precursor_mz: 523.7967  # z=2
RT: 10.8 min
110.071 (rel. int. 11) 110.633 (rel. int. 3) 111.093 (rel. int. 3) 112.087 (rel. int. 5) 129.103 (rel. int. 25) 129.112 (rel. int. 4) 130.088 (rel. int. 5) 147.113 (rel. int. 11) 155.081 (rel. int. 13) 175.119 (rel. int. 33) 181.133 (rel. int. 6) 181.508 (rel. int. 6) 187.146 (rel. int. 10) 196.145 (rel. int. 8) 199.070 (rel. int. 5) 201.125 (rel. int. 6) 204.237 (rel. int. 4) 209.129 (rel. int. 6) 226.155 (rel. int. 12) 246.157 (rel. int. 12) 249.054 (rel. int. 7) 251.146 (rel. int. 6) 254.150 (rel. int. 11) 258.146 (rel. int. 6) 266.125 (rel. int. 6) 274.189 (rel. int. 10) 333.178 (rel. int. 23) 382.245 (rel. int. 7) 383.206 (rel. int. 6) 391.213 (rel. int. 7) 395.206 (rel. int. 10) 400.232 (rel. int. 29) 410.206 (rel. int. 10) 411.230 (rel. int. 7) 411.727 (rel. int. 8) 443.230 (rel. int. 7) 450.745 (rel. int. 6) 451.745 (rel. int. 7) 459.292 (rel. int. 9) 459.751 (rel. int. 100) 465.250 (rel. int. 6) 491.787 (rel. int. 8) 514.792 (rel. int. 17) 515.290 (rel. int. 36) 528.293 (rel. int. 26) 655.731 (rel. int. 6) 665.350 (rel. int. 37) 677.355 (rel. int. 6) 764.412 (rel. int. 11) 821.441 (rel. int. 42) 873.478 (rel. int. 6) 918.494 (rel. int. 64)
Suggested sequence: KPGVHQPQR
Probability: 99%
Lower-ranked matches: none
Molecular formula: C45H75N17O12
Calculated mass: 1045.5781 Da
Bond coverage: 7 of 8
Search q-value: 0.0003
From protein: T-complex protein 1 subunit beta (CCT2, Q9W392)
Neutral mass: 1045.579 Da
Order not shown by the fragments: P7-Q8
Fragment assignments: 110.071 [imm. H], 112.087 [imm. R-NH3], 155.081 [int PG], 175.119 [y1], 209.129 [b2-NH3], 226.155 [b2], 254.150 [int PGV], 266.125 [int HQ], 333.178 [y5++], 382.245 [b4], 383.206 [y3-NH3], 391.213 [int PGVH], 400.232 [y3], 459.751 [y8++], 514.792 [parent-H2O++], 515.290 [parent-NH3++], 528.293 [y4], 665.350 [y5], 764.412 [y6], 821.441 [y7], 918.494 [y8]

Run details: Taxonomy: Drosophila melanogaster. Recorded for this sample: strain: Schneider 2 (S2) cells; material: cultured cells; medium: Sf-900II serum-free medium. The protease used was trypsin.